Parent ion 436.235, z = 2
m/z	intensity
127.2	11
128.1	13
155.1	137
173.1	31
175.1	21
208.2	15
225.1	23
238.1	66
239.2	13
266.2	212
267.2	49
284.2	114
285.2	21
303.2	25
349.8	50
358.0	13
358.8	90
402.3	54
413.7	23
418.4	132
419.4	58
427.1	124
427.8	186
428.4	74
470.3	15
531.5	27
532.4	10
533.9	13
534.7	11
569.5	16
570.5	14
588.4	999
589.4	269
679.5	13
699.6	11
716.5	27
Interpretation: (ac)-LQGEVQR
Certainty: strong, 85%
Mods: acetylation on the N-terminus | Molecular formula: C36H62N12O13 | Calculated monoisotopic mass: 870.4559 Da | Matched intensity: 67% | Precursor neutral mass: 870.455 Da | Stretches of unproven order: none
Annotation: 175.1 -> y1 | 266.2 -> b2-H2O or y4^2 | 284.2 -> b2 | 303.2 -> y2 | 358.8 -> y6^2 | 402.3 -> y3 | 427.1 -> p-H2O^2 | 470.3 -> b4 | 531.5 -> y4 | 532.4 -> y4+i | 588.4 -> y5 | 589.4 -> y5+i | 716.5 -> y6

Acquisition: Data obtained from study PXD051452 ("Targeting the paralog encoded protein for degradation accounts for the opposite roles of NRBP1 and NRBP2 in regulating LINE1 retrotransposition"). Derived from Homo sapiens. The study asks how the paralogous pseudokinases NRBP1 and NRBP2 regulate LINE1 retrotransposition. Endogenous NRBP1/2 was immunoprecipitated from MCF-7 cells with an antibody recognising both proteins and compared with a normal rabbit IgG control, in three replicates, to define the interactome. Recorded for this sample: strain: MCF-7; material: cells; extract: immunoprecipitate, in-gel trypsin digest. Peptides were generated by digestion with trypsin. MS2 resolution: low (0.5 m/z tolerance).